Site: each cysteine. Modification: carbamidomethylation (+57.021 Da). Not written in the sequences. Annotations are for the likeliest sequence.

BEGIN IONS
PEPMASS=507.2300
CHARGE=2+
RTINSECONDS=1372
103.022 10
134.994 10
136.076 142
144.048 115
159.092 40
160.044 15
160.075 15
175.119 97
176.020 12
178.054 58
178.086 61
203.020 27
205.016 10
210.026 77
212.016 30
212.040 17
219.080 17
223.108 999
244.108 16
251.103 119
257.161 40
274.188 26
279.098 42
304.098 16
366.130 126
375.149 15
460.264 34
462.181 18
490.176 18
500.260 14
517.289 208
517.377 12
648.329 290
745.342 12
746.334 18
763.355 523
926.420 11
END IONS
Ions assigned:
136.076  imm. Y
159.092  imm. W
175.119  y1
223.108  a2
244.108  internal GW
251.103  b2
257.161  y2-NH3
274.188  y2
279.098  internal YD
304.098  internal DMG
366.130  b3
375.149  internal MGW
460.264  y3
490.176  internal DMGW
500.260  y4-NH3
517.289  y4
648.329  y5
745.342  y6-H2O
746.334  y6-NH3
763.355  y6
926.420  y7
First choice: SYDMGWVR - 99%
Modified residues: none
Molecular formula: C45H64N12O13S
Monoisotopic mass: 1012.4437 Da
Share of listed intensity explained: 85%
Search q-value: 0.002
Neutral mass: 1012.445 Da
Order not shown by the fragments: none

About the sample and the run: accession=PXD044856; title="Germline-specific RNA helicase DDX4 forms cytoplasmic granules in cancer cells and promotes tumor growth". The sample was prepared from Homo sapiens. The sample: treatment: anti-DDX4 immunoprecipitation; extract: immunoprecipitate. Proteins were cut into peptides with trypsin. The measurements used LTQ Orbitrap Elite as the mass spectrometer and HCD for fragmentation.